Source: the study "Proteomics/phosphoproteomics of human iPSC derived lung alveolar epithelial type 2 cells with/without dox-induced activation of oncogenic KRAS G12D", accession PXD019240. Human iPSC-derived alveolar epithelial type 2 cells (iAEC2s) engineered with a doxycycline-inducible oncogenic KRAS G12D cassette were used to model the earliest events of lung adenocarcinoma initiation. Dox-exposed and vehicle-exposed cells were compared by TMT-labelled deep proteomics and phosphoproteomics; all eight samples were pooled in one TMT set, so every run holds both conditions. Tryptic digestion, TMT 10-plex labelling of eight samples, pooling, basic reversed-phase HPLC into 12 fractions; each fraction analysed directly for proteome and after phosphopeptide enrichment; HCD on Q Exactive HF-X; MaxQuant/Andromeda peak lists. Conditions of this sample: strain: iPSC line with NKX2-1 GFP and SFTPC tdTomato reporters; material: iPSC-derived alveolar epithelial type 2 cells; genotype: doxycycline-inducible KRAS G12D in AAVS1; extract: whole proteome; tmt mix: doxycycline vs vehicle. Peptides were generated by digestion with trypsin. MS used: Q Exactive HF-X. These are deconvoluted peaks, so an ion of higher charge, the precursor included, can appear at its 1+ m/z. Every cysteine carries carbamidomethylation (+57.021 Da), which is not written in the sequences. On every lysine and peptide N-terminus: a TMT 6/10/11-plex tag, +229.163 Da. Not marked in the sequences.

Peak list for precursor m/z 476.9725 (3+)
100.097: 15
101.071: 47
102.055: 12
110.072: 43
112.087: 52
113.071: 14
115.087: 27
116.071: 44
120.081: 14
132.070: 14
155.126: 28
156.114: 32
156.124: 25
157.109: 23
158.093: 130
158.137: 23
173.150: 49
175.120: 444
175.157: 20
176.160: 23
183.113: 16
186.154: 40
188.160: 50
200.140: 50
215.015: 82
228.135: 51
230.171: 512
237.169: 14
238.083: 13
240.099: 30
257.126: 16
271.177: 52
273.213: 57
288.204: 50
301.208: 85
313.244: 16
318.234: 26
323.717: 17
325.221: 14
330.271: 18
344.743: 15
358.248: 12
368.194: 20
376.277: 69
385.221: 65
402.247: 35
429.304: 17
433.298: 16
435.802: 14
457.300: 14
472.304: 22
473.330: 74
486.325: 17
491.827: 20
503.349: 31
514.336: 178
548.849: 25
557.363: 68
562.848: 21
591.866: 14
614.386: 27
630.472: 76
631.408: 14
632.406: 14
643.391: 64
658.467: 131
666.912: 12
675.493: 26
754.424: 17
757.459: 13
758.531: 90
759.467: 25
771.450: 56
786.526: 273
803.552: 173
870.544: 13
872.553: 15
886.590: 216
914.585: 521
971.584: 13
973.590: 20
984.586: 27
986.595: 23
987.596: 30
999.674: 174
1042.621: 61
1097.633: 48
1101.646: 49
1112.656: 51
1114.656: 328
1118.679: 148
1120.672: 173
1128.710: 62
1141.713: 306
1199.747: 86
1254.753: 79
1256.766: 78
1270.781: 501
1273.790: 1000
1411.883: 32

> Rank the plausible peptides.
AKQQLNLR (confidence 99%)

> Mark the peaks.
175.120 = y1; 288.204 = y2; 402.247 = y3; 643.391 = y5; 771.450 = y6; 1128.710 = y7; 301.208 = b1; 658.467 = b2; 786.526 = b3; 914.585 = b4; 514.336 = b5^2; 1141.713 = b6; 157.109 = y1-H2O; 158.093 = y1-NH3; 271.177 = y2-NH3; 385.221 = y3-NH3; 754.424 = y6-NH3; 562.848 = b6-NH3^2; 273.213 = a1; 630.472 = a2; 758.531 = a3; 886.590 = a4; 614.386 = int. KQQ; 101.071 = immonium Q; 112.087 = immonium R-NH3; 230.171 = intact tag

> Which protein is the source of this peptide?
Formin-binding protein 1-like (FNBP1L, Q5T0N5), residues 171 to 178.